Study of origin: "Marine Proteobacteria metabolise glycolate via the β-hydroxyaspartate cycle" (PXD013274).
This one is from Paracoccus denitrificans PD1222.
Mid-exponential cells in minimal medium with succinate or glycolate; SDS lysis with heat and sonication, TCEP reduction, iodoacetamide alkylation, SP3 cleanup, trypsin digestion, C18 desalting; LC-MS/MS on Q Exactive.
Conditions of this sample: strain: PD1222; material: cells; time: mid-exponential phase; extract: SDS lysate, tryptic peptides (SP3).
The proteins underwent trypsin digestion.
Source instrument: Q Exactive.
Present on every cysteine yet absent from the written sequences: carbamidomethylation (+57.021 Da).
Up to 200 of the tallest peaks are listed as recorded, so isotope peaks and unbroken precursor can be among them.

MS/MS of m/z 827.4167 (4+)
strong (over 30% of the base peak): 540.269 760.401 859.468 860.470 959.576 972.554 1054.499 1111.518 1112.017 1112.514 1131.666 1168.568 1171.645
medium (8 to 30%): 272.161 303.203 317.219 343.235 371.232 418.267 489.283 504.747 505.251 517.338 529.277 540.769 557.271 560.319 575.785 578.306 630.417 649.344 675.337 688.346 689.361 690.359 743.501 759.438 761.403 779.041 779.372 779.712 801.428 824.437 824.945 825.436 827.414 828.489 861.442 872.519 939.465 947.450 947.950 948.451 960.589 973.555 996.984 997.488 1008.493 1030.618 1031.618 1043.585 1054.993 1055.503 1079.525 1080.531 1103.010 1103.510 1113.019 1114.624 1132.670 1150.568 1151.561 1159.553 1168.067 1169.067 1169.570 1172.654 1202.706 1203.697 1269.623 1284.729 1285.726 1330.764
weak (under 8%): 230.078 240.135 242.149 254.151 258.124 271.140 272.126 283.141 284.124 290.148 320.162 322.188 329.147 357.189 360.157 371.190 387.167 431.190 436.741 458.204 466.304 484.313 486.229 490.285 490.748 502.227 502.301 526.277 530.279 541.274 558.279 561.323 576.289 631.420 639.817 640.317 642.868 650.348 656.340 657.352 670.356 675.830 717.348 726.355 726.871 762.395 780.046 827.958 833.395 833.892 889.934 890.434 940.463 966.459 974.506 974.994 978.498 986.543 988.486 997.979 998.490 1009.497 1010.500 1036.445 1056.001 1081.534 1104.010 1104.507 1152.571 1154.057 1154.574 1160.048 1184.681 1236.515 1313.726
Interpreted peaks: y(3)+ at 303.203, y(4)+ at 489.283, y(5)+ at 560.319, y(6)+ at 689.361, y(7)+ at 760.401, y(8)+ at 859.468, y(9)+ at 972.554, b(6)+ at 688.346, b(7)+ at 801.428, b(8)++ at 436.741, b(10)++ at 529.277, b(15)++ at 833.395, b(16)++ at 889.934, b(17)++ at 947.450, b(18)++ at 996.984, b(19)++ at 1054.499, b(20)++ at 1111.518, b(21)++ at 1168.067, b(21)+++ at 779.041, y(12)-NH3++ at 649.344, b(20)-NH3++ at 1103.010, b(21)-NH3++ at 1159.553, int(DN) at 230.078, int(LQ) at 242.149, int(SAI-H2O) at 254.151, int(AW) at 258.124, int(AEA) at 272.126, int(SAI) at 272.161, int(VDN) at 329.147, int(VAEA) at 371.190, int(EAW) at 387.167, int(AEAW) at 458.204, y(4)+ iso1 at 490.285, y(5)+ iso1 at 561.323, y(6)+ iso1 at 690.359, y(7)+ iso1 at 761.403, b(21)+++ iso1 at 779.372, b(21)+++ iso2 at 779.712, b(21)+++ iso3 at 780.046, b(15)++ iso1 at 833.892, y(8)+ iso1 at 860.470, b(16)++ iso1 at 890.434, b(17)++ iso1 at 947.950, b(17)++ iso2 at 948.451, y(9)+ iso1 at 973.555, b(18)++ iso1 at 997.488, b(19)++ iso1 at 1054.993, b(19)++ iso2 at 1055.503, b(19)++ iso3 at 1056.001, b(20)-NH3++ iso1 at 1103.510, b(20)-NH3++ iso2 at 1104.010, b(20)-NH3++ iso3 at 1104.507, b(20)++ iso1 at 1112.017, b(20)++ iso2 at 1112.514, b(20)++ iso3 at 1113.019, b(21)-NH3++ iso1 at 1160.048, b(21)++ iso1 at 1168.568, b(21)++ iso2 at 1169.067, b(21)++ iso3 at 1169.570
Best hit: KCLQSAIANAENNHNLDVDNLIVAEAWVGK (confident, 99%)
Formula: C142H228N42O47S
Monoisotopic mass: 3305.6463 Da
Intensity explained: 52%
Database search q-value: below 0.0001
Protein: Large ribosomal subunit protein uL22 (rplV, A1B032)
Residues: 61-90
Species: Paracoccus denitrificans
Precursor neutral mass: 3305.638 Da
Order not shown by the fragments: K1-A6, N9-A10, E11-N15, V28-K30
Likely also present: AIHQQAPDFAAQATASEILVTGIK (3+), giving y(3)+ at 317.219, b(3)+ at 322.188, y(4)+ at 418.267, y(5)+ at 517.338, b(5)+ at 578.306, y(6)+ at 630.417, y(7)+ at 743.501, y(9)+ at 959.576, b(9)+ at 1008.493, y(10)+ at 1030.618, b(10)+ at 1079.525, y(11)+ at 1131.666, b(11)+ at 1150.568, y(12)+ at 1202.706, y(13)+ at 1330.764